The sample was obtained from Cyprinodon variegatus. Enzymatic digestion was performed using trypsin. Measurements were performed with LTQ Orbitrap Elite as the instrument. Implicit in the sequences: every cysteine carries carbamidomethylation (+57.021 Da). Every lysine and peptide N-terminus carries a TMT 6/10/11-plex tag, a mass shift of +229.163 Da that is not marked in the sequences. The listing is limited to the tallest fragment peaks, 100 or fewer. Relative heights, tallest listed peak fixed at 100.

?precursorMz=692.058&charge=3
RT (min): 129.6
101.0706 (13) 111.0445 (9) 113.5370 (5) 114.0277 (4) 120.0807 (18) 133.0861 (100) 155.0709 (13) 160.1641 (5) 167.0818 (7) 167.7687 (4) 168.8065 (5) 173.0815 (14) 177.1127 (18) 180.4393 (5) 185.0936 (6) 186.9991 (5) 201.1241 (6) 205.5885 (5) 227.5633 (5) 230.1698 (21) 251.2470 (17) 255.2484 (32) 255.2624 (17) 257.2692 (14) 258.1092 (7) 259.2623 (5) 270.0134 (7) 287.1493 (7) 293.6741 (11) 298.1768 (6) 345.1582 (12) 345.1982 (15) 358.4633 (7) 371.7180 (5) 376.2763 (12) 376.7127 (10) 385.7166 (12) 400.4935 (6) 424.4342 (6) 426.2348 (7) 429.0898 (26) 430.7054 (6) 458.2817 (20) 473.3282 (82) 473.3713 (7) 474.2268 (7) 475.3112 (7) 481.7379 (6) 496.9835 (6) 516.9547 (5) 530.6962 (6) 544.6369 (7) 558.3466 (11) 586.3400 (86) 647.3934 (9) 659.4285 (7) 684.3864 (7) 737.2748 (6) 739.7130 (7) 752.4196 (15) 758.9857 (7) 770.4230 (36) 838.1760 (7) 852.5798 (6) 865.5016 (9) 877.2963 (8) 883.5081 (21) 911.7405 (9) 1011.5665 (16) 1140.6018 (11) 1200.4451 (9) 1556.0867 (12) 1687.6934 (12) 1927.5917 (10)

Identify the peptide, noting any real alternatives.
DIQPSLQEFQSVPK
Probability: 99%

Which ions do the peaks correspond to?
586.3400 → b3
473.3282 → y2
770.4230 → b5
883.5081 → b6
230.1698 → intact tag
458.2817 → b2
120.0807 → imm(F)
1011.5665 → b7
752.4196 → b5-18
345.1982 → b1
101.0706 → imm(Q)
376.2763 → y1
1140.6018 → b8
558.3466 → a3
426.2348 → internal IQPS
659.4285 → y4
298.1768 → internal PSL

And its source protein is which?
Aldehyde oxidase 6 (A0A3Q2DJQ9), residues 553 to 566; number of other genes with the same peptide: 2.